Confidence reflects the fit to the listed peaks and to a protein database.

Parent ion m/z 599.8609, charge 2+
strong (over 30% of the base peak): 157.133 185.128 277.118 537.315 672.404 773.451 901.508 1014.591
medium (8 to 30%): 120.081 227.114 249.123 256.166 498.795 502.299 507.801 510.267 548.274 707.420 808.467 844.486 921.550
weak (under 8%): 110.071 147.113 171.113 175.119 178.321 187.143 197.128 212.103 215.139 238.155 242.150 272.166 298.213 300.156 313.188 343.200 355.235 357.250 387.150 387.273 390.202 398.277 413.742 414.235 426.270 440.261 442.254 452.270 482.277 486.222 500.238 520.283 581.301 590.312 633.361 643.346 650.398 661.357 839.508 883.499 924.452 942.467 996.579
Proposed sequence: AILGATAVDIVR
Certainty: firm, 99%
Also possible: nothing close
Formula: C53H95N15O16 | Theoretical neutral mass: 1197.7081 Da | Mass error: -0.7 ppm | Explained intensity: 51% | Backbone bonds with an ion: 8 of 11 | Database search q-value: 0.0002 | Stretches of unproven order: A1-I2, A7-V8, I10-V11
Fragment ions: a2 157.133; internal-LG 171.113; y1 175.119; b2 185.128; internal-LGA 242.150; b3 298.213; internal-LGAT 343.200; b4 355.235; y3 387.273; a5 398.277; y8-H2O²⁺ 413.742; y8-NH3²⁺ 414.235; b5 426.270; y9-H2O²⁺ 442.254; y10-H2O²⁺ 498.795; y4 502.299; y10²⁺ 507.801; y6 672.404; y7 773.451; y8 844.486; y9-H2O 883.499; y9 901.508; y10-H2O 996.579; y10 1014.591

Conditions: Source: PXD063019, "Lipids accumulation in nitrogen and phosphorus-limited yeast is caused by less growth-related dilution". Species in the dataset: Yarrowia lipolytica and Rhodotorula toruloides. Enzyme: trypsin. Fragmentation was done with HCD.